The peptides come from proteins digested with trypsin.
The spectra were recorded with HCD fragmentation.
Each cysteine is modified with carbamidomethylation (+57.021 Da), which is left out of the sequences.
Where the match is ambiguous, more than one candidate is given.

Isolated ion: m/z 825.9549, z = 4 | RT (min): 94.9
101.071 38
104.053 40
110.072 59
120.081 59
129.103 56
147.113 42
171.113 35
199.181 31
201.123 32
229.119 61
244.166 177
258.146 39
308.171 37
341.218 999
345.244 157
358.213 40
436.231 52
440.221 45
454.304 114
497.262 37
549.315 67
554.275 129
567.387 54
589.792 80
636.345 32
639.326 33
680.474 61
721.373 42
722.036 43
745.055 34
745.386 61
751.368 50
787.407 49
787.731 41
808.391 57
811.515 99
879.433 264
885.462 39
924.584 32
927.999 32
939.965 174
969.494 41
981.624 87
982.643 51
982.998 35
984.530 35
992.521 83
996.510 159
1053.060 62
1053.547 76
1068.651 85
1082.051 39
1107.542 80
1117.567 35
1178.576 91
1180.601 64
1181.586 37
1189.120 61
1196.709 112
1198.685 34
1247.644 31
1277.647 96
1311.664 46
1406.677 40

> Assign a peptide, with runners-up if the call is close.
VAHGALSDGAIDAVETQKDLLGASGLMLLLPPK
Est. probability: 0.99

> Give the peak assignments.
- 101.071: imm. Q
- 104.053: imm. M
- 110.072: imm. H
- 129.103: y1-H2O
- 147.113: y1
- 171.113: b2
- 201.123: internal LS
- 229.119: internal ID
- 244.166: y2
- 258.146: internal SGL
- 308.171: b3
- 341.218: y3
- 436.231: b5
- 440.221: b10++
- 454.304: y4
- 549.315: b6
- 554.275: b12++
- 567.387: y5
- 589.792: b13++
- 636.345: b7
- 639.326: b14++
- 680.474: y6
- 721.373: b22+++
- 745.055: b23+++
- 745.386: b23+++ isotope
- 751.368: b8
- 808.391: b9
- 811.515: y7
- 879.433: b10
- 924.584: y8
- 939.965: b19++
- 981.624: y9
- 992.521: b11
- 996.510: b20++
- 1053.060: b21++
- 1068.651: y10
- 1107.542: b12
- 1178.576: b13
- 1180.601: b25-NH3++
- 1189.120: b25++
- 1196.709: y12
- 1277.647: b14
- 1406.677: b15